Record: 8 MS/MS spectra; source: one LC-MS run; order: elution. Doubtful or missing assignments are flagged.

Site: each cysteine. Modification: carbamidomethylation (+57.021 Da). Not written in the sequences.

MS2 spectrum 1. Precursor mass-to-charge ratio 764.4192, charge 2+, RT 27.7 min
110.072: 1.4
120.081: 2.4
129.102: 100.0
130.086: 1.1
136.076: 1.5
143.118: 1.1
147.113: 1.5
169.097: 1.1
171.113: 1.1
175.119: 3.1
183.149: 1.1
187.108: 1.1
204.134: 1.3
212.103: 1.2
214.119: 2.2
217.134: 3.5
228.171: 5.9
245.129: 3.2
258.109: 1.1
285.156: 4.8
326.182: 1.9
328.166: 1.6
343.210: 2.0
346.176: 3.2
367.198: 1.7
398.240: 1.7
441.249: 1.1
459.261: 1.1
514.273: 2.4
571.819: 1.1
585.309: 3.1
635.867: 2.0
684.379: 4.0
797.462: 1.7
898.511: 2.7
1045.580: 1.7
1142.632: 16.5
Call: [Carbamyl]-DVKPFTIVAGNPAR
Match probability: 85%
Calculated monoisotopic mass: 1526.8205 Da
Mass error: +2.2 ppm
Peak identities: 120.08 -> imm. F | 175.12 -> y1 | 258.11 -> b2 | 326.18 -> y3-17 | 328.17 -> PFT-18 internal | 343.21 -> y3 | 346.18 -> PFT internal | 441.25 -> y9-17^2 | 459.26 -> PFTI internal | 514.27 -> y5 | 571.82 -> y11^2 | 585.31 -> y6 | 635.87 -> y12^2 | 684.38 -> y7 | 797.46 -> y8 | 898.51 -> y9 | 1045.58 -> y10 | 1142.63 -> y11

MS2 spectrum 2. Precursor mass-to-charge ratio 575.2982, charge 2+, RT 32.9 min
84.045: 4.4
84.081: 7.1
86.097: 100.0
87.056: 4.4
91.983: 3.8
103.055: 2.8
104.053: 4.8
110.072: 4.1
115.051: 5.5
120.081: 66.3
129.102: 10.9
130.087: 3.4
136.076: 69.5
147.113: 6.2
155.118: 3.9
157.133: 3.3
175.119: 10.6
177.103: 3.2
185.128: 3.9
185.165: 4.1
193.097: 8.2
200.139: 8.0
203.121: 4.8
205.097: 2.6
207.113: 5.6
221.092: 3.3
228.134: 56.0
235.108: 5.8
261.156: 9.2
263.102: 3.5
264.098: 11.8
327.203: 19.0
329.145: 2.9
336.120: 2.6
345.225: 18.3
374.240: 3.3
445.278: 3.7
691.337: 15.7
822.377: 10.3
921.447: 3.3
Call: [Carbamyl]-GYLNDVALNK
Match probability: 65%
Peak identities: 84.08 -> imm. K-17 | 86.10 -> imm. L/I | 87.06 -> imm. N | 129.10 -> y1-18 | 130.09 -> y1-17 | 136.08 -> imm. Y | 147.11 -> y1 | 261.16 -> y2 | 264.10 -> b2 | 329.15 -> NDV internal | 374.24 -> y3 | 445.28 -> y4

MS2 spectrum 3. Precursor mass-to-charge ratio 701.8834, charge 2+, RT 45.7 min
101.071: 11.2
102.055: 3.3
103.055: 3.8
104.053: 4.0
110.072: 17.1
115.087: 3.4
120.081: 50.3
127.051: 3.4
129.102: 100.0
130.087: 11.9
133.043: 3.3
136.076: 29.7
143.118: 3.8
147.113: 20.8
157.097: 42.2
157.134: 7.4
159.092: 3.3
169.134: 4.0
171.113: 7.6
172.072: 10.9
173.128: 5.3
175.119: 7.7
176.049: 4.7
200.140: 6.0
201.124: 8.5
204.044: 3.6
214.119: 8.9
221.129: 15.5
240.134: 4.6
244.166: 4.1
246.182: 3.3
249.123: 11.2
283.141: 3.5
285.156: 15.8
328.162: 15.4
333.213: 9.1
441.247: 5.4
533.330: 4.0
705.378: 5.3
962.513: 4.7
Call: [Carbamyl]-IGNLGSLGDTVSVK
Match probability: 90%
Calculated monoisotopic mass: 1401.7464 Da
Mass error: +4.2 ppm
Peak identities: 129.10 -> a1 | 130.09 -> y1-17 | 143.12 -> LG-28 internal | 147.11 -> y1 | 157.10 -> b1 | 171.11 -> LG internal | 172.07 -> GN internal | 173.13 -> SL-28 internal | 201.12 -> SL internal | 214.12 -> b2 | 246.18 -> y2 | 285.16 -> GNL internal | 328.16 -> b3 | 333.21 -> y3 | 441.25 -> b4 | 533.33 -> y5 | 705.38 -> y7 | 962.51 -> y10

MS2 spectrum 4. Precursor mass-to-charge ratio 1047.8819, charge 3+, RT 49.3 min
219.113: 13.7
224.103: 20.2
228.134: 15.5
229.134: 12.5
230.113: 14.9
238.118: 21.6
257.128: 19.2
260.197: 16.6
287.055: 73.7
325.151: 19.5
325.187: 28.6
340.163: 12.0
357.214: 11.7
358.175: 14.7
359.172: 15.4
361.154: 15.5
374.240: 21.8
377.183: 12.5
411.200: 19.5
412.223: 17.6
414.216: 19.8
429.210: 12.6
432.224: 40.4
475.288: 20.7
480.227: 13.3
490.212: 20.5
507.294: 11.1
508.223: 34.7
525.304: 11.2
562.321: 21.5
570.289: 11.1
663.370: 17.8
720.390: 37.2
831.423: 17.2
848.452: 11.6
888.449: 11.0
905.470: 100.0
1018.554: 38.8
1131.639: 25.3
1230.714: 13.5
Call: AFTGM[Oxidation]PINSITQYGPSASAVILGQGTSTNLK at M+1
Match probability: 30%
Alternative assignments: AFTGMP[Oxidation]INSITQYGPSASAVILGQGTSTNLK at M+1, probability 30%; AFTGMPINSITQYGP[Oxidation]SASAVILGQGTSTNLK at M+1, probability 30%
Peak identities under the best match: 219.11 -> b2 | 228.13 -> IN internal | 230.11 -> TQ internal | 260.20 -> y2 | 325.19 -> PIN internal | 357.21 -> y3-17 | 359.17 -> b4-18 | 374.24 -> y3 | 377.18 -> b4 | 412.22 -> PINS internal | 475.29 -> y4 | 525.30 -> PINSI internal | 562.32 -> y5 | 663.37 -> y6 | 720.39 -> y7 | 831.42 -> y8-17 | 848.45 -> y8 | 888.45 -> y9-17 | 905.47 -> y9 | 1018.55 -> y10 | 1131.64 -> y11 | 1230.71 -> y12

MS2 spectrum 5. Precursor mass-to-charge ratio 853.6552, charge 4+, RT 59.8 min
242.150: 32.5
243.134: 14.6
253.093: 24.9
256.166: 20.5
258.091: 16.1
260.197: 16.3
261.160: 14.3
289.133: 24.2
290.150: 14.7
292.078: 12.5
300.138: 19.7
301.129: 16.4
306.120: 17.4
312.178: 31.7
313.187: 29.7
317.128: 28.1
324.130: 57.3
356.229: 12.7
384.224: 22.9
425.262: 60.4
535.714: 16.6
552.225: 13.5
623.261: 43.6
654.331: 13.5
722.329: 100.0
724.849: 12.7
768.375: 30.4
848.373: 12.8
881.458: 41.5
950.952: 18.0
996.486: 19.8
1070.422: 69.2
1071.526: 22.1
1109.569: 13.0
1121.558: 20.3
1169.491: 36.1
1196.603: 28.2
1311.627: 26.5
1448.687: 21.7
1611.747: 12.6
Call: DAHPMAVMCGVVGALAAFYHDSLDINNDIHR at M+2
Match probability: 99%
Calculated monoisotopic mass: 3408.5802 Da
Peak identities: 242.15 -> GAL internal | 253.09 -> HD internal | 256.17 -> GVV internal | 290.15 -> AAF internal | 292.08 -> MC internal | 300.14 -> PMA internal | 301.13 -> YH internal | 306.12 -> b3-18 | 312.18 -> y2 | 313.19 -> GVVG internal | 317.13 -> CGV internal | 324.13 -> b3 | 425.26 -> y3 | 535.71 -> b10^2 | 552.23 -> b5 | 623.26 -> b6 | 654.33 -> y5 | 722.33 -> b7 | 724.85 -> y12^2 | 768.38 -> y6 | 881.46 -> y7 | 950.95 -> y16^2 | 996.49 -> y8 | 1070.42 -> b10 | 1071.53 -> y19^2 | 1109.57 -> y9 | 1169.49 -> b11 | 1196.60 -> y10 | 1311.63 -> y11 | 1448.69 -> y12 | 1611.75 -> y13

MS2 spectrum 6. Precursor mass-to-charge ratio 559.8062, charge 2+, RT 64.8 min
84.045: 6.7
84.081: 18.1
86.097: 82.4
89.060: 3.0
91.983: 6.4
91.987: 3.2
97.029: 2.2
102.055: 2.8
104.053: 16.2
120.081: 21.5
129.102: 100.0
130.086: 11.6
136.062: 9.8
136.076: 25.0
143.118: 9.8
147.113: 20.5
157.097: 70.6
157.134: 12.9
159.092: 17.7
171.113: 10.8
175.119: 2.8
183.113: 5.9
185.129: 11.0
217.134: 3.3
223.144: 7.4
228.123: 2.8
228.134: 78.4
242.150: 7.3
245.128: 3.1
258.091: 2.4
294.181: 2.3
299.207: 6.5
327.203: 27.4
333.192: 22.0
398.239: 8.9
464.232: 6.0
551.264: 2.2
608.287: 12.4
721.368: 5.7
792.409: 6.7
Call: [Carbamyl]-IAVALGSMWK
Match probability: 90%
Calculated monoisotopic mass: 1117.5954 Da
Mass error: +2.2 ppm
Peak identities: 84.08 -> imm. K-17 | 86.10 -> imm. L/I | 104.05 -> imm. M | 129.10 -> a1 | 130.09 -> y1-17 | 143.12 -> AV-28 internal | 147.11 -> y1 | 157.10 -> b1 | 157.13 -> AL-28 internal | 159.09 -> imm. W | 171.11 -> AV internal | 185.13 -> AL internal | 228.13 -> b2 | 242.15 -> AVA internal | 299.21 -> a3 | 327.20 -> b3 | 333.19 -> y2 | 398.24 -> b4 | 464.23 -> y3 | 551.26 -> y4 | 608.29 -> y5 | 721.37 -> y6 | 792.41 -> y7

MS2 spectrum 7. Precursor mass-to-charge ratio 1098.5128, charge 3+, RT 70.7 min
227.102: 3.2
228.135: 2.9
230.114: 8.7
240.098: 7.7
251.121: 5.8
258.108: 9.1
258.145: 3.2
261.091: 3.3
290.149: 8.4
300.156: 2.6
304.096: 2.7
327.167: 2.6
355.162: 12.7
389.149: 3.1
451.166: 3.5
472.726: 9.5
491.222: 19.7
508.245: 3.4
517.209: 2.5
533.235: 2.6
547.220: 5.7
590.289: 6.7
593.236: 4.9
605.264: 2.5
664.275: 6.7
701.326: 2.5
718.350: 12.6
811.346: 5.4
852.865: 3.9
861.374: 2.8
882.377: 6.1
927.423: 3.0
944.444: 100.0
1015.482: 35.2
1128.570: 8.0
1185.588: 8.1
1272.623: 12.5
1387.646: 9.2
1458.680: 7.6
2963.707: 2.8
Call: FMGDAAAFAYLSM[Oxidation]EQAIADSGLAPEQVSNDR at M+2
Match probability: 98%
Calculated monoisotopic mass: 3290.4860 Da
Peak identities: 227.10 -> PE internal | 228.14 -> QV internal | 230.11 -> EQ-28 internal | 240.10 -> EQ-18 internal | 251.12 -> a2 | 258.11 -> EQ internal | 258.15 -> SGL internal | 290.15 -> y2 | 300.16 -> IAD internal | 304.10 -> MGD internal | 355.16 -> PEQ internal | 451.17 -> b4 | 472.73 -> y8^2 | 491.22 -> y4 | 508.25 -> y9^2 | 590.29 -> y5 | 593.24 -> b6 | 664.28 -> b7 | 701.33 -> y6-17 | 718.35 -> y6 | 811.35 -> b8 | 882.38 -> b9 | 927.42 -> y8-17 | 944.44 -> y8 | 1015.48 -> y9 | 1128.57 -> y10 | 1185.59 -> y11 | 1272.62 -> y12 | 1387.65 -> y13 | 1458.68 -> y14

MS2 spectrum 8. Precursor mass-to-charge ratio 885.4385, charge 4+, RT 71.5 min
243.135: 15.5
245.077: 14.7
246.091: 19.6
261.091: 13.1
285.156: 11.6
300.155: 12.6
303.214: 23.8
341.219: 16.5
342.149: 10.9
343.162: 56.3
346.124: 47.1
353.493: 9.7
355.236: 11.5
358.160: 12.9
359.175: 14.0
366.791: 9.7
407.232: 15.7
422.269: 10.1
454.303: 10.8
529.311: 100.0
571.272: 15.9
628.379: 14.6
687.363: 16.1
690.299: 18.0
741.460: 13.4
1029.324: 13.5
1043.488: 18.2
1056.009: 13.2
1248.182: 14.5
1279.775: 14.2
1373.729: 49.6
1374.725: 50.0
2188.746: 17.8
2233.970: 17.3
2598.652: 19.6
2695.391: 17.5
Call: MNLEMAVTDEM[Oxidation]IDIALQTQPEFVCLVPEKR at M+2
Match probability: 85%
Alternative assignments: MNLEM[Oxidation]AVTDEMIDIALQTQPEFVCLVPEKR at M+2, probability 5%
Calculated monoisotopic mass: 3535.7071 Da
Peak identities under the best match: 246.09 -> b2 | 300.16 -> DIA internal | 303.21 -> y2 | 342.15 -> b3-17 | 346.12 -> TDE internal | 359.18 -> b3 | 529.31 -> y4 | 628.38 -> y5 | 687.36 -> y11^2 | 690.30 -> b6 | 741.46 -> y6 | 1373.73 -> y11 | 1374.73 -> y11 13C

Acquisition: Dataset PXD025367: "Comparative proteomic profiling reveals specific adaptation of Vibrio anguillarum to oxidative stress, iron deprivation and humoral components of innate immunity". The sample was sourced from Vibrio anguillarum. Enzyme used for proteolysis: trypsin. Spectra from Q Exactive, fragmentation method HCD.